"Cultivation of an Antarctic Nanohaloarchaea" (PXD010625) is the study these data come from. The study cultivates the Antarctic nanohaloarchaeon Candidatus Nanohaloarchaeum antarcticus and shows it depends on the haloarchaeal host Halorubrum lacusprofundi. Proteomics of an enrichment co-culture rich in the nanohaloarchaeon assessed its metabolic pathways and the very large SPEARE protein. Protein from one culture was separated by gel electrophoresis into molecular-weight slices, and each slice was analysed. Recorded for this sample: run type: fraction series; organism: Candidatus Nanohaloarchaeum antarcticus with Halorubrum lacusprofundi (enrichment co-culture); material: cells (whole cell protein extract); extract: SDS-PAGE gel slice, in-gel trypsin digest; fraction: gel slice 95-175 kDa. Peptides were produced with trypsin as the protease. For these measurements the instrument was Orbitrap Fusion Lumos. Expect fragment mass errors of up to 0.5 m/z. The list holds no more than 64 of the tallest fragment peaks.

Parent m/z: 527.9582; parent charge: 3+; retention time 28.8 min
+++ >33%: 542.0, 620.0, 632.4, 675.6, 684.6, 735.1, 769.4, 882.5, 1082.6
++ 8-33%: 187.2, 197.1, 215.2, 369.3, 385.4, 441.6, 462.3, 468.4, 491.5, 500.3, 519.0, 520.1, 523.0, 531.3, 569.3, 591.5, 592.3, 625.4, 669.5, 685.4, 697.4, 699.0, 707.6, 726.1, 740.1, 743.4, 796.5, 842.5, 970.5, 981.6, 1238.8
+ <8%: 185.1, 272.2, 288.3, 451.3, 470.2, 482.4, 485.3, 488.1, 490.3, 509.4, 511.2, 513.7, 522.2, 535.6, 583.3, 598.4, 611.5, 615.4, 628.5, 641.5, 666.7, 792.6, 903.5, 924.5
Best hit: LTEGVTVIHGLNGSGK
Probability: 0.99
Next best: -
Modified residues: none
Chemical formula: C68H116N20O23
Theoretical neutral mass: 1580.8522 Da
Error: +0.3 ppm
Matched intensity: 68%
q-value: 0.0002
Observed mass: 1580.853 Da
Assigned peaks: y14²⁺ 684.6; y15²⁺ 735.1; y13²⁺ 620.0; y8 769.4; y14-H2O²⁺ 675.6; y9 882.5; y11²⁺ 542.0; y7 632.4; y11 1082.6; a2 or y2-NH3 187.2; y10 981.6; b2 215.2; y8²⁺ 385.4; y12²⁺ 591.5; y15-H2O²⁺ 726.1; y10²⁺ 491.5; y9²⁺ 441.6; y13 1238.8; b2-H2O 197.1; y5 462.3; b5 500.3; y7-NH3 615.4; parent-H2O³⁺ 522.2; b6-H2O 583.3; y6²⁺ 288.3